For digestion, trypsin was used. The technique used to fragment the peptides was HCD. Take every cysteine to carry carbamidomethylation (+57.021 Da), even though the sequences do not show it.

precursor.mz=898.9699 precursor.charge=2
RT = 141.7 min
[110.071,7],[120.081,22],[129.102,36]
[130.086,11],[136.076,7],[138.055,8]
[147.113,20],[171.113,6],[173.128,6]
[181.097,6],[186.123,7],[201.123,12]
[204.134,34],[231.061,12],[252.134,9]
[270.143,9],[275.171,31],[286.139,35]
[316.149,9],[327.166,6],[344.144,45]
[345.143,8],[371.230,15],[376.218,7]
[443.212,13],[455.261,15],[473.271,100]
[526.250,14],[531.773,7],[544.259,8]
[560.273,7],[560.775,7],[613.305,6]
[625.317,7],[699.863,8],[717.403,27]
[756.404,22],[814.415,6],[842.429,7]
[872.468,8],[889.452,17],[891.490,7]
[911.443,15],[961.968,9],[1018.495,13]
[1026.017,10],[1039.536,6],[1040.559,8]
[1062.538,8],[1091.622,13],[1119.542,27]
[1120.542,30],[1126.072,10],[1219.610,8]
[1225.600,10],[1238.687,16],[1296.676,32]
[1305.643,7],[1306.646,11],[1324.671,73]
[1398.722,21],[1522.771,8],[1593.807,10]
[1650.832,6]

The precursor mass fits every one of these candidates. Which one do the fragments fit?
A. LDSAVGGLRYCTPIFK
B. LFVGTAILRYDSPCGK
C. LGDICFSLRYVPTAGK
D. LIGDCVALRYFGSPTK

The answer is C. Looking at matched b and y ions, we get 4 for A, 6 for B, 21 for C and 6 for D.

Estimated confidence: almost certain, 99%
Matched peaks:
- Imm-F, 120.081
- y1-H2O, 129.102
- y1-NH3, 130.086
- Imm-Y, 136.076
- y1, 147.113
- b2, 171.113
- int(SL-CO), 173.128
- y2-H2O, 186.123
- int(SL), 201.123
- y2, 204.134
- int(PTA-H2O), 252.134
- int(PTA), 270.143
- y3, 275.171
- b3, 286.139
- int(PTAG), 327.166
- y4, 376.218
- y5-H2O, 455.261
- y5, 473.271
- b9++, 531.773
- b10++, 613.305
- y12++, 699.863
- y13++, 756.404
- y15++, 842.429
- b9, 1062.538
- y10, 1091.622
- b10, 1225.600
- y11, 1238.687
- a11, 1296.676
- b11, 1324.671
- y12, 1398.722
- b13, 1522.771
- b14, 1593.807
- b15, 1650.832